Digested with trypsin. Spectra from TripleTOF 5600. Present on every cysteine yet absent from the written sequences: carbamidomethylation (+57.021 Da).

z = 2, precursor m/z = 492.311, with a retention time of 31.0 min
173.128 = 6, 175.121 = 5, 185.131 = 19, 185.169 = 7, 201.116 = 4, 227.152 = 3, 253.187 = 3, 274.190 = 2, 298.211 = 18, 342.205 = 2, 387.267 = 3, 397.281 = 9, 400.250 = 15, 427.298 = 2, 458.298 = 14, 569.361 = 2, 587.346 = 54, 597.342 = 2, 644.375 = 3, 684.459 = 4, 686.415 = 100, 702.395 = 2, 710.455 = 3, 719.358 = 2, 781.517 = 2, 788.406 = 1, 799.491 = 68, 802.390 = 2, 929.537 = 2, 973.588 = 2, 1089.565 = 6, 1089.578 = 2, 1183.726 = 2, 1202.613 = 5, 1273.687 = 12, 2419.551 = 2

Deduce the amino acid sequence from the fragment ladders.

Converting the precursor at m/z 492.311 (2+) to neutral mass gives 982.607 Da.

y-ion series, C-terminus onward, starting at 19.018 (water plus a proton):
y1 175.121: +156.103 = R
y2 274.190: +99.069 = V
y3 387.267: +113.077 = L/I
y4 458.298: +71.031 = A
y5 587.346: +129.048 = E
y6 686.415: +99.069 = V
y7 799.491: +113.076 = L/I
From: last y ion; to: whole peptide (MH+); difference: 184.12 = a gap that may be A + L/I (this step gives no order)

b ladder, read from the N-terminal end, beginning with a proton (1.007):
b2 185.131: +184.124 = a gap that may be A + L/I (this step gives no order)
b3 298.211: +113.080 = L/I
b4 397.281: +99.070 = V
b6 597.342: +200.061 = a gap that may be A + E (this step gives no order)
From the final b ion to the whole peptide (MH+ minus water): 368.26 = a gap (residues unknown)

Partial sequence: {184.124}LVEALVR. Any L could be I.

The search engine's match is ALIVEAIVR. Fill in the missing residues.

184.124 = AL (calculated 184.121)
The peptide's calculated mass is 982.618 Da.

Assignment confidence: near certain
Ions assigned: y6 686.415 | y7 799.491 | y5 587.346 | b2 185.131 | b3 298.211 | y7^2+ 400.250 | y4 458.298 | b4 397.281 | y1 175.121 | y3 387.267 | b7 710.455 | y2 274.190 | y5-H2O 569.361 | int(IVE) 342.205 | y7-H2O 781.517 | b6 597.342